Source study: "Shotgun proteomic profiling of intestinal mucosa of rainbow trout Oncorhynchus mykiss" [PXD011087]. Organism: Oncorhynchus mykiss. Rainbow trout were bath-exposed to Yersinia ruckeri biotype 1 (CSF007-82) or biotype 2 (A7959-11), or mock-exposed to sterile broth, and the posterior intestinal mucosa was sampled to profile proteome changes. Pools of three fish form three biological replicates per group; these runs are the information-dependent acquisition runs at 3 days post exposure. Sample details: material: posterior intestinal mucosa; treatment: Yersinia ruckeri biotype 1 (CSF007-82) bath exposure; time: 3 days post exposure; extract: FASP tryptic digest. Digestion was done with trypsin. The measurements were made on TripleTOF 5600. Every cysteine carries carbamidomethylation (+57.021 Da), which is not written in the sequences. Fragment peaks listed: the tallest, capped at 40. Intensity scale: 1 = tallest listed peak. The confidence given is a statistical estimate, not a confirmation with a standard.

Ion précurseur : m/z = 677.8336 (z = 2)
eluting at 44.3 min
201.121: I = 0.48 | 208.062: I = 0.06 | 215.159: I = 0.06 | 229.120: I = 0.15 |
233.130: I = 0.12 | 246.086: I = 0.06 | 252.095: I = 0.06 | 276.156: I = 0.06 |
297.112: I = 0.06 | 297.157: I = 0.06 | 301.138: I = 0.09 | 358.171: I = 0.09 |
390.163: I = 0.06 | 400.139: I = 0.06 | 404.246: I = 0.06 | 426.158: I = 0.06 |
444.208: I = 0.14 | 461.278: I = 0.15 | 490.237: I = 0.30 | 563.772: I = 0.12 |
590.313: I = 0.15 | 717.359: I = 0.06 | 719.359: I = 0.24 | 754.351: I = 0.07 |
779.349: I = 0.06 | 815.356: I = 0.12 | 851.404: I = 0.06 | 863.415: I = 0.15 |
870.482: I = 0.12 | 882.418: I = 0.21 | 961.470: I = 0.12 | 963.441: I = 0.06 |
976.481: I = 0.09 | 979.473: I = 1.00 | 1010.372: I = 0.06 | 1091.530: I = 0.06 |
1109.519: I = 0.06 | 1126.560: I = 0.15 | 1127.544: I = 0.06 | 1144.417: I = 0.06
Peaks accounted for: 276.16 y2 +EK, 404.25 y3 +K, 461.28 y4 +G, 590.31 y5 +E, 719.36 y6 +E, 882.42 y7 +Y, 979.47 y8 +P, 490.24 y8 2+, 1126.56 y9 +F, 563.77 y9 2+, 229.12 b2 +DL, 961.47 y8-H2O, 1109.52 y9-NH3, 358.17 b3-H2O, 201.12 a2, 390.16 PYE internal, 444.21 EEGK internal
What it could be:
1. DLFPYEEGKEK (very high, 99%)
Modified residues: none
Monoisotopic mass: 1353.6452 Da
Precursor mass error: +5.5 ppm
Backbone bonds with an ion: 8 of 10